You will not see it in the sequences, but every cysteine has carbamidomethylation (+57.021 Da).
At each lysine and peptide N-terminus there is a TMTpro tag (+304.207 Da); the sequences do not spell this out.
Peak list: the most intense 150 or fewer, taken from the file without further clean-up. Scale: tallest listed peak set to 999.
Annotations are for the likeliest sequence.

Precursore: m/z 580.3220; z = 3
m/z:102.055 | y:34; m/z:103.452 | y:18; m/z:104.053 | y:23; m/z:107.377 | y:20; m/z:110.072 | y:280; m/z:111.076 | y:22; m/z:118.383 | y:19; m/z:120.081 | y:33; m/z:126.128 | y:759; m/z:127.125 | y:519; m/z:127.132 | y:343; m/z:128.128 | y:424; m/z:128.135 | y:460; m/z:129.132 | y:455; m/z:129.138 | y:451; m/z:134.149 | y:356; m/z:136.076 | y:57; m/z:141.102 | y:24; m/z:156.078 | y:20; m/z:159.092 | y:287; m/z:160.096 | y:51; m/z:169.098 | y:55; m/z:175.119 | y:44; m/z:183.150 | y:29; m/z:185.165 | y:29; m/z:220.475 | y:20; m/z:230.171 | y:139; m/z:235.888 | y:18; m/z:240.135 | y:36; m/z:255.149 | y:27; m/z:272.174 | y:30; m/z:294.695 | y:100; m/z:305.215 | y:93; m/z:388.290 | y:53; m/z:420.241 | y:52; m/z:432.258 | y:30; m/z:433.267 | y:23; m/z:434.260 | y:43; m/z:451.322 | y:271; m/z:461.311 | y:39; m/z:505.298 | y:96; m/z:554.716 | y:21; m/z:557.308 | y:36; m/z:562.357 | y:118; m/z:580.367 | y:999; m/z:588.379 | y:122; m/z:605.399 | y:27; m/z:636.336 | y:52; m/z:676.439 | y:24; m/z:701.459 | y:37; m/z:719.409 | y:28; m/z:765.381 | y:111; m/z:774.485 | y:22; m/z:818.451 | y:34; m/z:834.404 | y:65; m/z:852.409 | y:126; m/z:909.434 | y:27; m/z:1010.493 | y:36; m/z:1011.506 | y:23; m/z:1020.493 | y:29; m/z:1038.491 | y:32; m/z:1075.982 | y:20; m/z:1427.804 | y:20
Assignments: {"102.055": "immonium E", "104.053": "immonium M", "110.072": "immonium H", "111.076": "immonium H M+1", "126.128": "reporter ion", "127.125": "reporter ion", "127.132": "reporter ion", "128.128": "reporter ion", "128.135": "reporter ion", "129.132": "reporter ion", "129.138": "reporter ion", "134.149": "reporter ion", "159.092": "immonium W", "160.096": "immonium W M+1", "294.695": "y_2++", "305.215": "intact tag", "434.260": "b_1+", "451.322": "y_1+", "505.298": "b_2+", "588.379": "y_2+", "636.336": "b_3+", "701.459": "y_3+", "765.381": "b_4+", "834.404": "b_5-H2O+", "852.409": "b_5+", "1010.493": "a_6+", "1020.493": "b_6-H2O+", "1038.491": "b_6+"}
What it could be:
* EAMESWIHK (prob. 0.99)
Mods: only the fixed ones; Formula: C66[13C]14H125N15[15N]4O21S; Calculated mass: 1737.9369 Da; From protein: WD repeat, SAM and U-box domain-containing protein 1 (Wdsub1, Q9D0I6); Organism: Mus musculus; Order not fixed by the main ion series: none

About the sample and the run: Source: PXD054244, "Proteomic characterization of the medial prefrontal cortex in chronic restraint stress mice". Sampled organism(s): Mus musculus. Chronic restraint stress was used to model depression in mice, and proteins of the medial prefrontal cortex were compared between stressed and control mice by TMT-labelled quantitative proteomics. Differential proteins were analysed for functional enrichment, pointing to synaptic function, autophagy and Wnt2b/beta-catenin signalling. Recorded for this sample: material: medial prefrontal cortex. Enzyme: trypsin. Acquisition was done on Orbitrap Fusion Lumos.